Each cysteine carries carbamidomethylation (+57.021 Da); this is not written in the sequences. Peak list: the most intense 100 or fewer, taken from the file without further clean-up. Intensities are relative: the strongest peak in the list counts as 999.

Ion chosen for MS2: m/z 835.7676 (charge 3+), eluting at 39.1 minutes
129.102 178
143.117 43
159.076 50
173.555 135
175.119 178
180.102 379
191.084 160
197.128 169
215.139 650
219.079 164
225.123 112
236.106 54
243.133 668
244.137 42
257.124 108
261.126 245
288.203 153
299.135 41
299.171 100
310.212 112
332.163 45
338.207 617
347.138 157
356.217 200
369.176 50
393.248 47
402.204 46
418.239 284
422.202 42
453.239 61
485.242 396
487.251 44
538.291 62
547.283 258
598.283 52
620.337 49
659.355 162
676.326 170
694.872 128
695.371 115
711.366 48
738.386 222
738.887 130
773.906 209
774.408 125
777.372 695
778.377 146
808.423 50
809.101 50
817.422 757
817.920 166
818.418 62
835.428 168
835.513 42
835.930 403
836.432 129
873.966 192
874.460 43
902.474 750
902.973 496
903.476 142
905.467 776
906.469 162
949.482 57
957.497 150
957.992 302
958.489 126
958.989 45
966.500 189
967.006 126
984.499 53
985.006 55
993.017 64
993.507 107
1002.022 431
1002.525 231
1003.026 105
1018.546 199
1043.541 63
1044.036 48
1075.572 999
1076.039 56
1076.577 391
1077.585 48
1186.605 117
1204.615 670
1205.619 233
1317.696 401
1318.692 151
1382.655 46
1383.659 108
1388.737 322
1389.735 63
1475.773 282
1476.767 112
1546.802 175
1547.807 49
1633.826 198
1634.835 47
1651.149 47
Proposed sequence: ELLM[Oxidation]AQGLSASALEGLKTEEGSVR, probability 0.99
Mods: oxidation on M4 | Formula: C105H181N29O39S | Calculated mass: 2504.2792 Da | Mass error: +0.7 ppm | Backbone bonds with an ion: 20 of 23 | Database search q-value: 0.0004
Peak identities: 159.076: int(SA); 175.119: y_1; 191.084: int(M[Oxidation]A-CO); 215.139: a_2; 219.079: int(M[Oxidation]A); 225.123: b_2-H2O; 243.133: b_2; 244.137: b_2 M+1; 257.124: int(AQG); 261.126: int(LM[Oxidation]); 299.171: int(QGL); 332.163: int(LM[Oxidation]A); 338.207: b_3-H2O; 347.138: int(M[Oxidation]AQ); 356.217: b_3; 418.239: y_4; 453.239: y_8²⁺; 485.242: b_4-H2O; 538.291: y_10²⁺; 547.283: y_5; 659.355: y_12²⁺; 676.326: y_6; 694.872: y_13²⁺; 695.371: b_7-CH4SO; 738.386: y_14²⁺; 738.887: y_14²⁺ M+1; 773.906: y_15²⁺; 774.408: y_15²⁺ M+1; 777.372: y_7; 778.377: y_7 M+1; 808.423: y_16-H2O²⁺; 817.422: y_16²⁺; 817.920: y_16²⁺ M+1; 818.418: y_16²⁺ M+2; 873.966: y_17²⁺; 874.460: y_17²⁺ M+1; 902.474: y_18²⁺; 902.973: y_18²⁺ M+1; 903.476: y_18²⁺ M+2; 905.467: y_8; 906.469: y_8 M+1; 957.497: y_19-H2O²⁺; 957.992: y_19-NH3²⁺; 958.489: y_19-NH3²⁺ M+1; 958.989: y_19-NH3²⁺ M+2; 966.500: y_19²⁺; 967.006: y_19²⁺ M+1; 993.017: y_20-H2O²⁺; 993.507: y_20-NH3²⁺; 1002.022: y_20²⁺; 1002.525: y_20²⁺ M+1; 1003.026: y_20²⁺ M+2; 1018.546: y_9; 1075.572: y_10; 1076.577: y_10 M+1; 1077.585: y_10 M+2; 1186.605: y_11-H2O; 1204.615: y_11; 1205.619: y_11 M+1; 1317.696: y_12; 1318.692: y_12 M+1; 1388.737: y_13; 1389.735: y_13 M+1; 1475.773: y_14; 1476.767: y_14 M+1; 1546.802: y_15; 1547.807: y_15 M+1; 1633.826: y_16; 1634.835: y_16 M+1

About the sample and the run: Peptides were produced with trypsin as the protease. The experiment used Orbitrap Fusion as its mass spectrometer.